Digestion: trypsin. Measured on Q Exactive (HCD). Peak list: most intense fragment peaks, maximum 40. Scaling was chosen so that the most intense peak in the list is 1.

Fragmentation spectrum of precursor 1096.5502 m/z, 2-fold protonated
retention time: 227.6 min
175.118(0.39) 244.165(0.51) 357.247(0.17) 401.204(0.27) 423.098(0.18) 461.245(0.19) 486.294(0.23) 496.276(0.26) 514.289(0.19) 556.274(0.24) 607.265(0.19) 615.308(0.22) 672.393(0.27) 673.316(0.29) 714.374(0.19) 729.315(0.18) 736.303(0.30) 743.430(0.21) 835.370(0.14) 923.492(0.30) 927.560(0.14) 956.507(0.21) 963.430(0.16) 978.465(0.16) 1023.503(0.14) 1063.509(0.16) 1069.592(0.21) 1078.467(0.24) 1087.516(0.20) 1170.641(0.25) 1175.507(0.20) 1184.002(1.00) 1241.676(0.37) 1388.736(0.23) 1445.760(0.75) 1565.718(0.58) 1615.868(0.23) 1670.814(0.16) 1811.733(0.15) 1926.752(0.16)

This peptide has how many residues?
22 residues long.

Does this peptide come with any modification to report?
Nope.

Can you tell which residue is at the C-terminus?
It is lysine (K).

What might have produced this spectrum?
GFAGDEGLGFADQALASVELPK 99%

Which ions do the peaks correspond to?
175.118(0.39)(none) 244.165(0.51)(y2) 357.247(0.17)(y3) 401.204(0.27)(none) 423.098(0.18)(none) 461.245(0.19)(none) 486.294(0.23)(y4) 496.276(0.26)(none) 514.289(0.19)(none) 556.274(0.24)(none) 607.265(0.19)(none) 615.308(0.22)(none) 672.393(0.27)(y6) 673.316(0.29)(none) 714.374(0.19)(y14-H2O++) 729.315(0.18)(b8-H2O) 736.303(0.30)(none) 743.430(0.21)(y7) 835.370(0.14)(none) 923.492(0.30)(none) 927.560(0.14)(y9) 956.507(0.21)(none) 963.430(0.16)(none) 978.465(0.16)(none) 1023.503(0.14)(none) 1063.509(0.16)(none) 1069.592(0.21)(none) 1078.467(0.24)(none) 1087.516(0.20)(none) 1170.641(0.25)(y11) 1175.507(0.20)(none) 1184.002(1.00)(none) 1241.676(0.37)(y12) 1388.736(0.23)(y13) 1445.760(0.75)(y14) 1565.718(0.58)(none) 1615.868(0.23)(y16) 1670.814(0.16)(none) 1811.733(0.15)(none) 1926.752(0.16)(none)

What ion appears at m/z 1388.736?
What appears at m/z 1388.736 is y13, namely the last 13 residues (FADQALASVELPK), charge 1+.

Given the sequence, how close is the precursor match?
From the calculated m/z, 1096.5471, an error of +2.8 ppm follows.

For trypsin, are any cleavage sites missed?
No, none.